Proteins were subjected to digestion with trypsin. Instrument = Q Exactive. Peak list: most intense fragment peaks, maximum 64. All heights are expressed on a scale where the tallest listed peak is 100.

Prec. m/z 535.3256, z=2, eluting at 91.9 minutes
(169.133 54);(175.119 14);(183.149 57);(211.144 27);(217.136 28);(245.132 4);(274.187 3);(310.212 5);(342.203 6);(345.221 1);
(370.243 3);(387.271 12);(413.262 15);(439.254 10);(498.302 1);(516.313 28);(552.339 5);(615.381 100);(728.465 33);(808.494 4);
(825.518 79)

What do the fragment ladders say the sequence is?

Neutral precursor mass: 1068.637 Da, from m/z 535.3256 at charge 2+.

y ladder, read from the C-terminal end, beginning with water plus a proton (19.018):
y1 175.119: +156.101 = R
y2 274.187: +99.068 = V
y3 387.271: +113.084 = L/I
y4 516.313: +129.042 = E
y5 615.381: +99.068 = V
y6 728.465: +113.084 = L/I
y7 825.518: +97.053 = P
Last y ion to MH+: 244.13 = possibly F + P, or L/I + M

That gives <gap 244.13>PLVELVR; these steps do not settle the rest. Leu and Ile weigh the same, so both are written L.

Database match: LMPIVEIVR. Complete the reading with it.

244.13 Da is LM, whose residues add up to 244.125.
Total: 1068.637 Da calculated, 1068.637 Da from the precursor.

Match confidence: firm, 99%
Identified fragments: y1 (175.119), internal PI-CO (183.149), internal PI (211.144), a2 (217.136), b2 (245.132), y2 (274.187), internal PIV (310.212), internal IVE (342.203), y3-NH3 (370.243), y3 (387.271), y7^2+ (413.262), internal PIVE (439.254), y4-H2O (498.302), y4 (516.313), internal PIVEI (552.339), y5 (615.381), y6 (728.465), y7-NH3 (808.494), y7 (825.518)